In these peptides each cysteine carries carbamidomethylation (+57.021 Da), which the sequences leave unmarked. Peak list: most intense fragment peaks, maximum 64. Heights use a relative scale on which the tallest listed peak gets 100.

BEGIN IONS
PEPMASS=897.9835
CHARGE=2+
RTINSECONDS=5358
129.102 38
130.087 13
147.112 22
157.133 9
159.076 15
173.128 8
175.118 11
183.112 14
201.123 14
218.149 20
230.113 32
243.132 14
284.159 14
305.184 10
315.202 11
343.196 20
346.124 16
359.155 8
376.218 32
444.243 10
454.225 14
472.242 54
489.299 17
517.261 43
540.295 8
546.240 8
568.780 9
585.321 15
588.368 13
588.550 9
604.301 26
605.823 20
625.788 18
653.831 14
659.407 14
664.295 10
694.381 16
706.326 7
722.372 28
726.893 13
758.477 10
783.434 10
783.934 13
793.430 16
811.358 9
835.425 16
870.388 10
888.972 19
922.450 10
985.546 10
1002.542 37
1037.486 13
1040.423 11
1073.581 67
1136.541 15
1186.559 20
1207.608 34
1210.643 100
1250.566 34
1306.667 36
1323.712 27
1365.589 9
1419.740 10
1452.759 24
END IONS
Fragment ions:
147.112 → y_1 +K
218.149 → y_2 +A
376.218 → y_4 +SA
489.299 → y_5 +L
588.368 → y_6 +V
659.407 → y_7 +A
758.477 → y_8 +V
1002.542 → y_10 +DE
1073.581 → y_11 +A
1210.643 → y_12 +H
605.823 → y_12++
1323.712 → y_13 +I
1452.759 → y_14 +E
726.893 → y_14++
783.434 → y_15++ +I
159.076 → b_2 +TG
230.113 → b_3 +A
343.196 → b_4 +I
472.242 → b_5 +E
585.321 → b_6 +I
722.372 → b_7 +H
793.430 → b_8 +A
1037.486 → b_10 +DE
1136.541 → b_11 +V
568.780 → b_11++
1207.608 → b_12 +A
604.301 → b_12++
1306.667 → b_13 +V
653.831 → b_13++
1419.740 → b_14 +L
129.102 → y_1-H2O
130.087 → y_1-NH3
201.123 → y_2-NH3
454.225 → b_5-H2O
315.202 → a_4
444.243 → a_5
888.972 → precursor-H2O++
243.132 → int IE
783.934 → y_15++ iso1
Potential peptides:
1) TGAIEIHADEVAVLSAAK	99%
Calculated monoisotopic mass: 1793.9523 Da; Error: +0.1 ppm; Matched intensity: 73%; Cleavages seen: 14 of 17; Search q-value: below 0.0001; Order not fixed by the main ion series: T1-G2, D9-E10, S15-A16
Probable co-eluting peptide: VTTEDPLNDFM(+15.99)PDTGK, charge 2, m/z 898.41; its peaks: y_5 517.261, b_5 546.240, y_6 664.295, y_7 811.358, y_11 1250.566, y_12 1365.589

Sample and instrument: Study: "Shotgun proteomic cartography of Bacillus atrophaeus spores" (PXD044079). Organism: Bacillus atrophaeus ATCC 9372. Recorded for this sample: strain: ATCC 9372; material: spores; extract: SDS-PAGE single band, trypsin digest. Proteolysis: trypsin. Run on Q Exactive HF.